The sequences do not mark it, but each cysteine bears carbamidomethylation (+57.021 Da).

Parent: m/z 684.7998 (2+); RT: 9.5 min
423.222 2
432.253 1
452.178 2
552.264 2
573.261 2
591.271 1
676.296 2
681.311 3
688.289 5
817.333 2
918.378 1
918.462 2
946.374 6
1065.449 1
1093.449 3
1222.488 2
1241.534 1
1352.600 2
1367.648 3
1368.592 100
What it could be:
1. RGETEN[Deamidated]EEFEK - 0.99
Modified residues: deamidation on N6
Elemental formula: C56H85N15O25
Mass error: +0.7 ppm
Share of listed intensity explained: 91%
Cleavages seen: 6 of 10
Ions assigned: 423.222 -> y3, 552.264 -> y4, 573.261 -> b5, 676.296 -> p-NH3++, 681.311 -> y5, 688.289 -> b6, 817.333 -> b7, 918.378 -> a8, 946.374 -> b8, 1065.449 -> a9, 1093.449 -> b9, 1222.488 -> b10, 1368.592 -> p

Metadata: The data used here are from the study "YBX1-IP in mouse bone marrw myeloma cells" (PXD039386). The sample was obtained from Mus musculus. Proteins interacting with YBX1 were immunoprecipitated from total lysate of mouse bone marrow myeloma cells using a YBX1 antibody and identified by mass spectrometry. The sample: material: bone marrow myeloma cells; treatment: immunoprecipitation with anti-YBX1 antibody; extract: YBX1 immunoprecipitate, in-gel trypsin digest. The digest was prepared with trypsin. Acquired on Q Exactive HF with CID.